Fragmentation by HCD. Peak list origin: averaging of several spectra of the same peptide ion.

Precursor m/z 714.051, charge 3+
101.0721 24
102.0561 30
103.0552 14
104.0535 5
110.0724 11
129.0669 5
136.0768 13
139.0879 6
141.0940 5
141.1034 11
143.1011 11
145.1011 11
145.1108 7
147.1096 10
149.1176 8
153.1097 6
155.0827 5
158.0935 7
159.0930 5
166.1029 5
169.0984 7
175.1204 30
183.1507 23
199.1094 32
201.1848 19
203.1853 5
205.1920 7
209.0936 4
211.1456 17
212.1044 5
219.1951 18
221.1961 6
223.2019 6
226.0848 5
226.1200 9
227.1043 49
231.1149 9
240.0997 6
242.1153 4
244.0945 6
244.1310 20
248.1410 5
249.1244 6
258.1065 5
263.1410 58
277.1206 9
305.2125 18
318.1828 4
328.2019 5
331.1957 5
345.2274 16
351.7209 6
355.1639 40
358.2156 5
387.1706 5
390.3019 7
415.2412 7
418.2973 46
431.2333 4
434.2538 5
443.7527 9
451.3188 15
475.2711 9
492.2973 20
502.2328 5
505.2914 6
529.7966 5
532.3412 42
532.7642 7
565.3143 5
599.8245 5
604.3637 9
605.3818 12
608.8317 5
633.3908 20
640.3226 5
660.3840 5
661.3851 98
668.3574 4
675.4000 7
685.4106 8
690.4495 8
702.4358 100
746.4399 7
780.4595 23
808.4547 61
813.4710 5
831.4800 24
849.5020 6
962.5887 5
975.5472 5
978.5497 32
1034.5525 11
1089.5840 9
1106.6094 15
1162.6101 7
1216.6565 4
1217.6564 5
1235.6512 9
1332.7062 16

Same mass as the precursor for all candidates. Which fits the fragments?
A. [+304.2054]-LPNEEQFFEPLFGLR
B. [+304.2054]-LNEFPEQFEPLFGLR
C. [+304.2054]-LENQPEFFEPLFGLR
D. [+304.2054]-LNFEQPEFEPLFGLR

Option B.

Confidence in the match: 99%
Peak labels: y6 at 702.4358 | b3 at 661.3851 | b4 at 808.4547 | internal-PE at 227.1043 | b1 at 418.2973 | b2 at 532.3412 | internal-PEQ at 355.1639 | internal-PE-CO at 199.1094 | y8 at 978.5497 | y1 at 175.1204 | Imm-E at 102.0561 | Imm-Q at 101.0721 | y7 at 831.4800 | a4 at 780.4595 | internal-PL-CO at 183.1507 | y4 at 492.2973 | a3 at 633.3908 | intact tag at 305.2125 | internal-PL at 211.1456 | y11 at 1332.7062 | y3 at 345.2274 | y9 at 1106.6094 | y5 at 605.3818 | b6 at 1034.5525 | internal-EF at 277.1206 | y10 at 1235.6512 | y4-NH3 at 475.2711 | y9-NH3 at 1089.5840 | y6-NH3 at 685.4106 | y1-NH3 at 158.0935 | internal-PLFG at 415.2412 | a1 at 390.3019 | b7 at 1162.6101 | y6(2+) at 351.7209 | internal-EQ-H2O at 240.0997 | internal-NE at 244.0945 | internal-EF-CO at 249.1244 | internal-PLF at 358.2156 | internal-NE-H2O at 226.0848 | internal-FPEQ at 502.2328 | y7-H2O at 813.4710 | internal-EQ at 258.1065 | y3-NH3 at 328.2019 | internal-PE-H2O at 209.0936 | internal-LFG at 318.1828